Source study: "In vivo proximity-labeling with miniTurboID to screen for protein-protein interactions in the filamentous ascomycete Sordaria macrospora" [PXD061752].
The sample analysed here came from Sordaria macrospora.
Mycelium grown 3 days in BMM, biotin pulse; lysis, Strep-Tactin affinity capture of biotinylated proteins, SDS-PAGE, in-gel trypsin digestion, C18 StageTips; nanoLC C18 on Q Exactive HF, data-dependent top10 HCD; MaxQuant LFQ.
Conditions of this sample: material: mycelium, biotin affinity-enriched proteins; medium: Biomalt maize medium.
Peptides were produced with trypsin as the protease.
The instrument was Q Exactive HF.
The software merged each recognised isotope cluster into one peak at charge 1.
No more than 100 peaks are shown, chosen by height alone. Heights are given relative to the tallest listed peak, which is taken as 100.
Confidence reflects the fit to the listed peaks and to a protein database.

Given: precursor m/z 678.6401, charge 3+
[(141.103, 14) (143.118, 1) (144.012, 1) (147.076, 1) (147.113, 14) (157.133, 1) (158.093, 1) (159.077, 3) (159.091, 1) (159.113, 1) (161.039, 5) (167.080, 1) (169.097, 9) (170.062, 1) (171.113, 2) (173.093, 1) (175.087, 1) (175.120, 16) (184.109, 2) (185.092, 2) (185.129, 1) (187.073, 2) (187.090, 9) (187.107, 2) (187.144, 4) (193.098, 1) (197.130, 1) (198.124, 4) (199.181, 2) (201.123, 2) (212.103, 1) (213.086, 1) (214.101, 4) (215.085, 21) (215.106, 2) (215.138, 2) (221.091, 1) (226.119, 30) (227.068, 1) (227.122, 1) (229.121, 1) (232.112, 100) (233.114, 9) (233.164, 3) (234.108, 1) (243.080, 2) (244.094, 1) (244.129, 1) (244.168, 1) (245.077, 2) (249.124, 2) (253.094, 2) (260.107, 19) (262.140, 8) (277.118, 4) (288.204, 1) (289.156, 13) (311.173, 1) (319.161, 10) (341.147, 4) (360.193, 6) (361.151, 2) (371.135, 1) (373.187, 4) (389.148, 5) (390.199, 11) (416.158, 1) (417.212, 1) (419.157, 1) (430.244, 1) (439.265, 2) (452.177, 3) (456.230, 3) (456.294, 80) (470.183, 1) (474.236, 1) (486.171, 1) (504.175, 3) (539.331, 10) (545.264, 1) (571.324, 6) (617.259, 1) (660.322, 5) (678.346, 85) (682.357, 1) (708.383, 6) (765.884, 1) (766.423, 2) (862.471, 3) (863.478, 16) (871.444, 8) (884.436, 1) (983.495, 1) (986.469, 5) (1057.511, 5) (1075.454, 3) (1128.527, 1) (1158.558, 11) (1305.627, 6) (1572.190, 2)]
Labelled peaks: y1 +R = 175.12; y2 +L = 288.20; y4 +PA = 456.29; y5 +D = 571.32; y6 +H = 708.38; y7 +Y = 871.44; y8 +D = 986.47; y9 +A = 1057.51; y10 +T = 1158.56; y11 +F = 1305.63; b2 +C(+57.02)V = 260.11; b3 +E = 389.15; b4 +D = 504.18; y1-NH3 = 158.09; y4-NH3 = 439.27; b3-H2O = 371.14; b4-H2O = 486.17; a2 = 232.11; a3 = 361.15; int PA-CO = 141.10; int AL-CO = 157.13; int AD-CO = 159.08; int PA = 169.10; int TA = 173.09; int DP-CO = 185.09; int AL = 185.13; int AD = 187.07; int PQ-CO = 198.12; int VE-CO = 201.12; int DP = 213.09; int PQ = 226.12; int ED-H2O = 227.07; int VE = 229.12; int ED = 245.08; int FT = 249.12; int HD = 253.09; int DPQ = 341.15; int PQF = 373.19; int DYH = 416.16; int PQFT = 474.24; int PQ iso1 = 227.12; a2 iso1 = 233.11
Interpretation: C(+57.02)VEDPQFTADYHDPALR
Estimated probability: 99%
Alternatives: none close
Mods: carbamidomethylation on C1; Formula: C88H128N24O30S; Theoretical neutral mass: 2032.8949 Da; Share of listed intensity explained: 57%; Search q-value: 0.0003; Protein: 2-methylcitrate dehydratase (SMACR_01359, A0A8S8ZW27); Species: Sordaria macrospora; Measured neutral mass: 2032.898 Da; Residues the ladder does not order: C1-V2, P5-Q6, P14-A15